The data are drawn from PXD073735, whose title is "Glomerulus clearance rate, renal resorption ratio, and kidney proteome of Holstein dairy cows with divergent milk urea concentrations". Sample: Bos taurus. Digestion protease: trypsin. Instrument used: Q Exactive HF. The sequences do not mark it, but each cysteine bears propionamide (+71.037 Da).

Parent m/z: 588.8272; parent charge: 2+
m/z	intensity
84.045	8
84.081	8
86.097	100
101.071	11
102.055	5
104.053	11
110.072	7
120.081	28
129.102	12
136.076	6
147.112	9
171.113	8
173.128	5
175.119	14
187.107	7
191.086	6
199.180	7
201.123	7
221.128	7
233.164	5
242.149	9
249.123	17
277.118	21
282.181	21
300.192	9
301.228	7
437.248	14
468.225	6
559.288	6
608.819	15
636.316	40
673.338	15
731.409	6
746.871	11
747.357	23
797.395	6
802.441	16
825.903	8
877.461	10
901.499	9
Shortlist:
1) VSIIQPACFK [0.99]
Modified residues: only the fixed ones
Chemical formula: C54H89N13O14S
Calculated monoisotopic mass: 1175.6373 Da
Share of listed intensity explained: 58%
Backbone bonds with an ion: 5 of 9
Source protein: 11-beta-hydroxysteroid dehydrogenase type 2 (HSD11B2, O77667)
Protein positions: 257-266
Labelled peaks:
| m/z | ion |
|---|---|
| 86.097 | imm. L/I |
| 636.316 | y5 |
| 120.081 | imm. F |
| 747.357 | y6-NH3 |
| 282.181 | b3-H2O |
| 129.102 | y1-H2O |
| 101.071 | imm. Q |
| 877.461 | y7 |
| 242.149 | internal IQ |
| 147.112 | y1 |
| 300.192 | b3 |
| 84.081 | imm. K-NH3 |
| 84.045 | imm. Q-NH3 |
| 201.123 | internal SI |
| 187.107 | b2 |
| 468.225 | y3 |
| 173.128 | internal SI-CO |